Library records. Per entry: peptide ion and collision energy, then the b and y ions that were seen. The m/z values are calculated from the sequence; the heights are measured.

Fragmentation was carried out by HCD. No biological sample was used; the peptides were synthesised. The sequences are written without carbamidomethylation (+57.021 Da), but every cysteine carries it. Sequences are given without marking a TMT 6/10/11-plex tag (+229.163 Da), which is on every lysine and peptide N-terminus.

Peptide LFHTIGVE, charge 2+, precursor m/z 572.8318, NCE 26
<pre>
449.771[100] <b6 2+>
499.305[42] <b7 2+>
364.718[34] <b4 2+>
728.429[19] <b4>
421.260[17] <b5 2+>
627.382[17] <b3>
841.513[11] <b5>
417.234[8] <y4>
898.535[8] <b6>
490.323[6] <b2>
148.060[5] <y1>
247.129[4] <y2>
304.150[4] <y3>
997.603[3] <b7>
</pre>

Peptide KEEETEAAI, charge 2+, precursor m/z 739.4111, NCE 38
<pre>
602.827[100] <b6 2+>
638.345[70] <b7 2+>
673.864[25] <b8 2+>
538.305[18] <b5 2+>
487.782[15] <b4 2+>
132.102[5] <y1>
203.139[5] <y2>
1204.646[4] <b6>
974.556[3] <b4>
587.428[2] <b1>
845.513[2] <b3>
1075.604[2] <b5>
1275.683[2] <b7>
716.471[1] <b2>
</pre>

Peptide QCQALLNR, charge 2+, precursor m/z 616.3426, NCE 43
<pre>
175.119[100] <y1>
717.355[85] <b4>
646.318[54] <b3>
358.229[48] <b1>
830.439[39] <b5>
518.259[26] <b2>
874.456[19] <y7>
289.162[18] <y2>
402.246[16] <y3>
586.367[14] <y5>
515.330[11] <y4>
714.426[8] <y6>
943.523[5] <b6>
</pre>

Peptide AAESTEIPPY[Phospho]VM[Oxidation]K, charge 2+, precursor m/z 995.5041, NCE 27
<pre>
931.493[100] <b7>
1059.515[77] <y6>
818.409[25] <b6>
501.287[7] <b3>
1172.599[7] <y7>
376.276[6] <y1>
301.207[4] <b1>
689.367[4] <b5>
372.244[3] <b2>
523.311[3] <y2>
588.319[3] <b4>
962.462[3] <y5>
530.261[2] <y6 2+>
622.380[2] <y3>
1028.546[2] <b8>
1489.721[2] <y10>
1402.689[1] <y9>
1614.732[1] <b12>
</pre>

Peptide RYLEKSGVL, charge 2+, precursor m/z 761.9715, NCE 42
<pre>
386.271[100] <b1>
791.461[90] <b4>
646.890[71] <b7 2+>
732.482[45] <y5>
974.608[31] <y7>
1137.672[30] <y8>
618.379[25] <b6 2+>
696.424[19] <b8 2+>
861.524[19] <y6>
549.335[18] <b2>
231.170[14] <y2>
574.863[14] <b5 2+>
662.419[12] <b3>
</pre>

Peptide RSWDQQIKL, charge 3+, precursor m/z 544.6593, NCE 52
<pre>
387.708[100] <b4 2+>
489.360[47] <y2>
774.410[42] <b4>
193.639[22] <b1 2+>
237.155[17] <b2 2+>
902.468[13] <b5>
451.738[12] <b5 2+>
602.444[9] <y3>
659.383[8] <b3>
330.195[6] <b3 2+>
473.303[6] <b2>
515.767[5] <b6 2+>
132.102[4] <y1>
1030.527[4] <b6>
1143.611[2] <b7>
</pre>

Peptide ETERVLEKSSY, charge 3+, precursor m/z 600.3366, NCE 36
<pre>
713.403[100] <y4>
842.446[92] <y5>
720.898[88] <y10 2+>
373.206[86] <b4 2+>
589.303[85] <b3>
605.853[71] <y8 2+>
955.530[64] <y6>
359.213[58] <b1>
460.260[56] <b2>
543.803[54] <b7 2+>
1054.598[44] <y7>
182.081[29] <y1>
1086.599[24] <b7>
269.113[20] <y2>
479.282[12] <b6 2+>
745.404[10] <b4>
670.375[8] <y9 2+>
957.557[8] <b6>
</pre>

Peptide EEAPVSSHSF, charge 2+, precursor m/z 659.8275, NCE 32
<pre>
929.478[100] <b7>
577.288[58] <b9 2+>
559.292[45] <b3>
842.446[45] <b6>
755.414[39] <b5>
533.772[28] <b8 2+>
390.177[19] <y3>
488.255[13] <b2>
564.241[9] <y5>
656.345[8] <b4>
477.209[6] <y4>
253.118[5] <y2>
359.213[5] <b1>
760.362[5] <y7>
831.400[3] <y8>
1066.537[3] <b8>
166.086[2] <y1>
</pre>